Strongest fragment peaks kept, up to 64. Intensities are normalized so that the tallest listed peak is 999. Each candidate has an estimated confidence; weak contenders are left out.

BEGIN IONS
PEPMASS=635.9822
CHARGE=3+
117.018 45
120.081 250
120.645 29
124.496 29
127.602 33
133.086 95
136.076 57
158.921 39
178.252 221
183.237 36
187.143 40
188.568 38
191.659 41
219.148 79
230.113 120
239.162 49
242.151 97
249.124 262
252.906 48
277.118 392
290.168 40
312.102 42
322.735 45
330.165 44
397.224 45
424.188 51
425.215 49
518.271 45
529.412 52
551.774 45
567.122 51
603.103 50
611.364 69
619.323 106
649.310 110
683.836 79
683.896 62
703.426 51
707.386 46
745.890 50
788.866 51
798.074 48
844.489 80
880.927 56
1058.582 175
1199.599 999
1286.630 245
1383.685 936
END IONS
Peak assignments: y8^2 551.774, y9 +P 1199.599, y10 +S 1286.630, y11 +P 1383.685, b2 +FE 277.118, b3 +F 424.188, y11-NH3^2 683.836, a2 249.124, Imm-F 120.081, Imm-Y 136.076
Interpretation: FEFVPSPGNHFIWYR[+10.0083] (favoured)
Observed mass: 1904.925 Da

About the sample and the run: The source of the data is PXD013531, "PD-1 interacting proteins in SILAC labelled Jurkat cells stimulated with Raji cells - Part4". Sample organism: Homo sapiens. Experimental condition: strain: Jurkat T cells with heavy-labelled Raji B cells; material: PD-1-OST affinity-purified complexes from cell lysate; extract: Strep-Tactin affinity purification. Digestion: trypsin. MS instrument: Orbitrap Fusion Lumos. Multiply charged fragments may be listed at their singly charged m/z, since the data were charge-deconvoluted.